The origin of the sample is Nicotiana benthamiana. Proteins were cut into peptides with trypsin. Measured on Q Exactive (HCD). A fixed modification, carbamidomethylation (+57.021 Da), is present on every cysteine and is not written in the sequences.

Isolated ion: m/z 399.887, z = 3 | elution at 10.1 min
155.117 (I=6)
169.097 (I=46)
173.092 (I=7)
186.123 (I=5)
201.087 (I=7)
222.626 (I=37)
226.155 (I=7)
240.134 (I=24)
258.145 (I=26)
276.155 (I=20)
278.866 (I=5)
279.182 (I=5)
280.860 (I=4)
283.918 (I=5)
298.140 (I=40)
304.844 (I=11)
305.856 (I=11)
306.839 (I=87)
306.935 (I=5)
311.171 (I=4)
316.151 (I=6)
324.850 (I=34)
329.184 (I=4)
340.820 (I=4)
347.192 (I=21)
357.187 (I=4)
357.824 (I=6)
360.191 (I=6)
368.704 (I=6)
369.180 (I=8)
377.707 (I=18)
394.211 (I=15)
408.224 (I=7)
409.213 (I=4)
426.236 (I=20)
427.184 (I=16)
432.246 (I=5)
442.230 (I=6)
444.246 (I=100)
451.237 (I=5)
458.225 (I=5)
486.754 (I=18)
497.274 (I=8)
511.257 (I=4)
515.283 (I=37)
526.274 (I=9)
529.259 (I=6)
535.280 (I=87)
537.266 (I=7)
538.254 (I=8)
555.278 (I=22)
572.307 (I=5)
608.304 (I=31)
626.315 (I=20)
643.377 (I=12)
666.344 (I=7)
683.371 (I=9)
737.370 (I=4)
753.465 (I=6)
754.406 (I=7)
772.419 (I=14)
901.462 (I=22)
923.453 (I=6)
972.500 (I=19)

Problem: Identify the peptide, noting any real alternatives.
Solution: KPAEEKAPAEK
Confidence: very strong

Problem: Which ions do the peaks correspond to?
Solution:
  444.246 y4
  535.280 y10(2+)
  169.097 internal PA
  298.140 internal PAE
  222.626 y4(2+)
  515.283 y5
  258.145 y5(2+)
  240.134 internal APA
  555.278 b5
  901.462 y8
  347.192 y3
  626.315 internal PAEEKA
  426.236 b4
  276.155 y2
  972.500 y9
  486.754 y9(2+)
  377.707 b7(2+)
  427.184 internal PAEE
  394.211 p-NH3(3+)
  772.419 y7
  643.377 y6
  683.371 b6
  526.274 b10(2+)
  538.254 b5-NH3
  497.274 y5-H2O
  666.344 b6-NH3
  408.224 b4-H2O
  537.266 b5-H2O
  754.406 b7
  201.087 internal AE
  226.155 b2
  173.092 internal AE-CO
  368.704 b7-H2O(2+)
  442.230 y8-H2O(2+)
  279.182 b3-H2O
  458.225 internal AEEK
  451.237 y8(2+)
  329.184 y3-H2O
  357.187 y10(3+)